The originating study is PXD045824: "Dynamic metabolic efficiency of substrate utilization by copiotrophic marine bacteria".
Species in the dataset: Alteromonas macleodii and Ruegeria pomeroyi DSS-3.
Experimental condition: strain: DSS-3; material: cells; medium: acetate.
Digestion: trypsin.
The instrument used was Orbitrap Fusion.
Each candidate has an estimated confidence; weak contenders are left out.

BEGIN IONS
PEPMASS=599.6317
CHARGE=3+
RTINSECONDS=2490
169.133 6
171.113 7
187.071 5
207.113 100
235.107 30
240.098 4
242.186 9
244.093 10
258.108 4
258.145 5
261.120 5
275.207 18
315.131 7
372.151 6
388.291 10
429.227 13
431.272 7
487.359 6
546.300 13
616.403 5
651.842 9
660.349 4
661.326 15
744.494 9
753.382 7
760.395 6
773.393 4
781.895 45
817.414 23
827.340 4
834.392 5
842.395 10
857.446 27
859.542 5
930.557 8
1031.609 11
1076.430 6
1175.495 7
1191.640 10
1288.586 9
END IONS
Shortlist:
1. YAGGEQC[+57.0215]TADKEVLKK (prob. 99%)
PTMs: carbamidomethylation on C7
Calculated monoisotopic mass: 1795.8774 Da
Explained intensity: 70%
Cleavages seen: 12 of 15
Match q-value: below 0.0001
Protein: Putrescine-binding periplasmic protein (potD, Q5LT08)
Neutral mass: 1795.873 Da
Matched peaks: 187.071: int. GE, 207.113: a2, 235.107: b2, 240.098: int. EQ-H2O, 242.186: int. LK, 244.093: int. GGE, 258.108: int. EQ, 258.145: int. KE, 275.207: y2, 315.131: int. GEQ, 372.151: int. GGEQ, 388.291: y3, 487.359: y4, 616.403: y5, 651.842: y11-NH3^2+, 660.349: y11^2+, 744.494: y6, 753.382: y13^2+, 781.895: y14^2+, 817.414: y15^2+, 930.557: y8, 1031.609: y9, 1191.640: y10